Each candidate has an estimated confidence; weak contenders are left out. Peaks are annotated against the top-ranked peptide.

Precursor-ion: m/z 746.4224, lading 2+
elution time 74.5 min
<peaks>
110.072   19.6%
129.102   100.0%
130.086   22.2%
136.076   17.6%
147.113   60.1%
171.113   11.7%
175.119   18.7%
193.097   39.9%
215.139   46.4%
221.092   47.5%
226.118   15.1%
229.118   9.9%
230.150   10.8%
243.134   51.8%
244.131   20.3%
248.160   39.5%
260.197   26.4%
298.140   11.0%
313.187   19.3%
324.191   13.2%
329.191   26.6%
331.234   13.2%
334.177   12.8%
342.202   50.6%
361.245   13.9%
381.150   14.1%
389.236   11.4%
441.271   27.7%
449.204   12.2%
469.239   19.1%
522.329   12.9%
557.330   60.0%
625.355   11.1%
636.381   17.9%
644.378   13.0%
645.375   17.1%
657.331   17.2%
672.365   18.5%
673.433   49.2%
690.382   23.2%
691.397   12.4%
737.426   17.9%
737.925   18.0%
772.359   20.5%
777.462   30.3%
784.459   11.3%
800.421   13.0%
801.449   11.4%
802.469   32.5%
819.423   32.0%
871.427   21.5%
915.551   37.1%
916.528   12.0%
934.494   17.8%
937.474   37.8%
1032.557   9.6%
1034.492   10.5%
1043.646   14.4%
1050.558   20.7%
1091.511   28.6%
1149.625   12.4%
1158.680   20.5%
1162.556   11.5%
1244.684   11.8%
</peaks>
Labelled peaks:
147.11  y1 +K
248.16  y2 +T
361.25  y3 +I
802.47  y7
915.55  y8 +L
1043.65  y9 +K
522.33  y9(2+)
1158.68  y10 +D
636.38  y11(2+) +L
221.09  b2 +GY
334.18  b3 +L
449.20  b4 +D
690.38  b6 +KL
819.42  b7 +E
1244.68  b11
129.10  y1-H2O
130.09  y1-NH3
230.15  y2-H2O
784.46  y7-H2O
672.37  b6-H2O
193.10  a2
737.43  prec-H2O(2+)
313.19  internal-PSK
136.08  imm(Y)
737.93  prec-H2O(2+) iso1
First choice: GYLDKLEPSKITK
Certainty: 0.99
Molecular formula: C68H114N16O21
Calculated monoisotopic mass: 1490.8344 Da
Precursor error: -2.8 ppm
Intensity explained: 44%
Order not fixed by the main ion series: G1-Y2, P8-K10

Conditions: Organisms in this study: Homo sapiens and Mus musculus. Proteolysis was carried out with trypsin. Mass spectrometer: Q Exactive.